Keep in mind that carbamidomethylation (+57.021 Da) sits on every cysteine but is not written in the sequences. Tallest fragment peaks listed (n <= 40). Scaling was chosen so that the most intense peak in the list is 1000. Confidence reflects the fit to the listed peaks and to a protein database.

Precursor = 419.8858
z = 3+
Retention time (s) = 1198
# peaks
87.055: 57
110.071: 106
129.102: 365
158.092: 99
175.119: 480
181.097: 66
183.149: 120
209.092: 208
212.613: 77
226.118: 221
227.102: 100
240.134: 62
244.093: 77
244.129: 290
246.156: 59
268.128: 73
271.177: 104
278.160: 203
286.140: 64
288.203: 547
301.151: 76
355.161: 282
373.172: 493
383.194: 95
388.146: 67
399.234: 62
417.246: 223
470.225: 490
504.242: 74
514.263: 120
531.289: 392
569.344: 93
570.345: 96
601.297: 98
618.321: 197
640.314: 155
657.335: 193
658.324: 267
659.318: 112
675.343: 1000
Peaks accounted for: 87.06 imm N, 158.09 y1-NH3, 175.12 y1, 226.12 b2-H2O, 227.10 b2-NH3, 244.09 int(NE), 244.13 b2, 271.18 y2-NH3, 288.20 y2, 301.15 y5-NH3++, 355.16 b3-H2O, 373.17 b3, 388.15 int(GSNE), 399.23 y3-H2O, 417.25 y3, 470.23 b4, 514.26 y4-NH3, 531.29 y4, 601.30 y5-NH3, 618.32 y5, 657.34 y6-H2O, 675.34 y6
Ranked matches:
1. DKEPIGSNEIR | 0.98
Modified residues: none | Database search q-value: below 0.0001 | Observed mass: 1256.636 Da | Residues the ladder does not order: D1-K2

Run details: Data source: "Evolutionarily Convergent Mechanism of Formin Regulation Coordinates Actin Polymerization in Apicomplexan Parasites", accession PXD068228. The biological source of the sample is Toxoplasma gondii ME49. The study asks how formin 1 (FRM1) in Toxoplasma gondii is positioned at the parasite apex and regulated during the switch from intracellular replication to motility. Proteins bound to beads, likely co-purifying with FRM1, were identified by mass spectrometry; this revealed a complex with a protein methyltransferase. Experimental condition: strain: ME49; extract: in-gel tryptic digest. Cleavage enzyme: trypsin. Acquisition was done on Orbitrap Eclipse.